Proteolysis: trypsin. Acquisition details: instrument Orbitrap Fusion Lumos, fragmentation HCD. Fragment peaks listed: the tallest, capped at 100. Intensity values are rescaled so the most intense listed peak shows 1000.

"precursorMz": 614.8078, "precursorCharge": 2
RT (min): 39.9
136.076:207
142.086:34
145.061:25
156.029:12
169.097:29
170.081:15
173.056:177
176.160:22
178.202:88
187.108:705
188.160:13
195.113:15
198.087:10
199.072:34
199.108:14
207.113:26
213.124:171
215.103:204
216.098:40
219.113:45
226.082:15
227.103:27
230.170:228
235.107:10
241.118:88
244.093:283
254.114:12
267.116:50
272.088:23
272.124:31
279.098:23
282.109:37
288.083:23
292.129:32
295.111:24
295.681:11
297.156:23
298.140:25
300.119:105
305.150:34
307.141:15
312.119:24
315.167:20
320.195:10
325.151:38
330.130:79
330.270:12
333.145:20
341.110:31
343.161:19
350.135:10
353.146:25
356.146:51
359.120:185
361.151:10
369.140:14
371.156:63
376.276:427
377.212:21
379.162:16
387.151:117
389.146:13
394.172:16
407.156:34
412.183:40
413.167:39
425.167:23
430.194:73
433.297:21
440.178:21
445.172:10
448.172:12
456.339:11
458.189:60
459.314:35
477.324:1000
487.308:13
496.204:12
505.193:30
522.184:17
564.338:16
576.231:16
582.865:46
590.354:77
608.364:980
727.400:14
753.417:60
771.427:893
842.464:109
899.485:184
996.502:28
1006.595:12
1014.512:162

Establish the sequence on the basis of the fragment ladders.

Precursor neutral mass is 1227.601 Da (m/z 614.8078, charge state 2+).

From the C-terminus, the y series, with water plus one proton (19.018) as its origin:
y1 376.276: +357.258 = K(+229.16)
y2 477.324: +101.048 = T
y3 608.364: +131.040 = M
y4 771.427: +163.063 = Y
y5 842.464: +71.037 = A
y6 899.485: +57.021 = G
y7 1014.512: +115.027 = D
Taking the last y ion from MH+ leaves 214.10 = a gap (could be D + V, in either order)

b ions: N-terminus first, starting mass one proton (1.007):
b2 215.103: +214.096 = a gap (could be D + V, in either order)
b3 330.130: +115.027 = D
b4 387.151: +57.021 = G
b5 458.189: +71.038 = A

From these steps alone: [214.096]DGAYMTK(tmt).

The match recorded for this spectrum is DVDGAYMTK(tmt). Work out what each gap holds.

214.096 = DV (calculated 214.095)
Total: 1227.601 Da calculated, 1227.601 Da from the precursor.

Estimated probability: 0.99
Peaks accounted for:
ion	m/z
Imm-Y	136.08
int DG-CO	145.06
int DG	173.06
a2	187.11
int AY-CO	207.11
b2	215.10
cleaved tag	230.17
int AY	235.11
int DGA	244.09
int YM-CO	267.12
int VDG	272.12
int GAY	292.13
int YM	295.11
b3-H2O	312.12
b3	330.13
int VDGA	343.16
b4-H2O	369.14
y1	376.28
y4-H2O++	377.21
b4	387.15
int DGAY	407.16
a5	430.19
b5-H2O	440.18
b5	458.19
y2-H2O	459.31
y2	477.32
y3-H2O	590.35
y3	608.36
y4-H2O	753.42
y4	771.43
y5	842.46
y6	899.49
y7-H2O	996.50
y7	1014.51